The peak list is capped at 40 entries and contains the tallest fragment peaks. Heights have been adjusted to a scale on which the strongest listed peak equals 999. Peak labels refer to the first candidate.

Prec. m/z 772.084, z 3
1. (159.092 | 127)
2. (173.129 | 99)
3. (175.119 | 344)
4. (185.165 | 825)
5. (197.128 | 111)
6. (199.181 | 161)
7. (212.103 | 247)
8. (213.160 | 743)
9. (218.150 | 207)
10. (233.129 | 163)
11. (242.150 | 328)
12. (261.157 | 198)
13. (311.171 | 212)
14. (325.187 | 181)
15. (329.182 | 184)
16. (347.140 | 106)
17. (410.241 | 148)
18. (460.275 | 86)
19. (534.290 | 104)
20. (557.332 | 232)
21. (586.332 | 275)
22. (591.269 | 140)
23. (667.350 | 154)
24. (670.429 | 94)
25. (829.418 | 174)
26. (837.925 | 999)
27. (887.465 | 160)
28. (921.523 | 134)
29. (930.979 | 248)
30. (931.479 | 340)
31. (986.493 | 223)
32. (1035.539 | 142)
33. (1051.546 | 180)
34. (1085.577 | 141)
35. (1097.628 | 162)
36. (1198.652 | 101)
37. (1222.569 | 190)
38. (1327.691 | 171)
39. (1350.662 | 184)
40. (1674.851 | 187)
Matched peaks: 261.157 is y2 +NK | 591.269 is y5 +NSE | 1222.569 is y10 | 1350.662 is y11 +K | 1674.851 is y14 +PNI | 837.925 is y14++ | 887.465 is y15++ +V | 930.979 is y16++ +S | 1051.546 is y18++ +LQ | 213.160 is b2 +LV | 829.418 is y14-NH3++ | 986.493 is y17-NH3++ | 185.165 is a2 | 197.128 is int(VP) | 212.103 is int(PN) | 242.150 is int(LQ) | 311.171 is int(VPN) | 325.187 is int(PNI) | 329.182 is int(LQS) | 931.479 is y16++ isotope
Putative peptide: LVLQSVPNIKENFLQNSENK - 0.90
Modifications: none
Chemical formula: C102H168N28O33
Theoretical neutral mass: 2313.2329 Da
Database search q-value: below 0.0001
From protein: Homeobox protein SIX4 (Six4, Q61321)
Residues: 707-726
Organism: Mus musculus
Residues whose order the peaks leave open: L1-V2, L3-Q4, P7-I9, E11-Q15, N16-E18, N19-K20

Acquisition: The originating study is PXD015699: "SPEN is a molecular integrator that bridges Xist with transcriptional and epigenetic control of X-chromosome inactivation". Biological source: Mus musculus. Recorded for this sample: material: nuclear extract; extract: GFP-trap immunoprecipitate. Digestion protease: trypsin. Spectra were recorded on Q Exactive HF-X using HCD fragmentation.